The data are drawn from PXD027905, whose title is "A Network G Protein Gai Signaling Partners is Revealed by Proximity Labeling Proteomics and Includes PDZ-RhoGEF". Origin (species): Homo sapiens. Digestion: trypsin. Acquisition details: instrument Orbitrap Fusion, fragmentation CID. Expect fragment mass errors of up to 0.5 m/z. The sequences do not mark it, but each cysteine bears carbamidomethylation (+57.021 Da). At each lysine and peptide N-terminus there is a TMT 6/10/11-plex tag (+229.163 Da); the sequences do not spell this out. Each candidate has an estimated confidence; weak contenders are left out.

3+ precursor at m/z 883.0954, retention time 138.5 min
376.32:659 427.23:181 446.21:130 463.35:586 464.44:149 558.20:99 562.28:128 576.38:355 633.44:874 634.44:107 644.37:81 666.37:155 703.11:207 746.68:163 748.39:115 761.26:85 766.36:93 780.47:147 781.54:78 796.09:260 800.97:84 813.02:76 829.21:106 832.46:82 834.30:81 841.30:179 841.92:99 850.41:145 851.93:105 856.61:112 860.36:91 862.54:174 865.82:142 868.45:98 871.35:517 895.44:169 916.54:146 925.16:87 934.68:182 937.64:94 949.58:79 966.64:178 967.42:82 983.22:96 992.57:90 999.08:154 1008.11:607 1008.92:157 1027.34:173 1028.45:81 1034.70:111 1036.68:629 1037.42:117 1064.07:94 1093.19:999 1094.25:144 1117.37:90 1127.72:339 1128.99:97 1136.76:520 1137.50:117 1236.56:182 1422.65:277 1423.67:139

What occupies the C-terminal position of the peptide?
Lysine, symbol K.

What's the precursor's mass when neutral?
2646.264 Da; that is (m/z − 1.00728) times 3.

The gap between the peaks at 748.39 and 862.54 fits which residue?
A difference of 114.15 is observed; it matches asparagine (N), residue mass 114.04.

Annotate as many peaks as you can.
ion	m/z
y1+	376.32
y2+	463.35
y2+ 13C	464.44
y3+	576.38
y4+	633.44
y4+ 13C	634.44
b4+	748.39
y5+	780.47
y5+ 13C	781.54
y13++	829.21
b12-H2O++	832.46
b12++	841.30
b5+	862.54
y6+	895.44
b14++	934.68
y7-NH3+	949.58
y7+	966.64
b15++	1008.11
b16++	1036.68
b17++	1093.19
b18-H2O++	1127.72
b18++	1136.76
b8+	1236.56
b10+	1422.65
b10+ 13C	1423.67

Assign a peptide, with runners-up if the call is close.
NCMLNENMSVCVADFGLSK
Confidence: 99%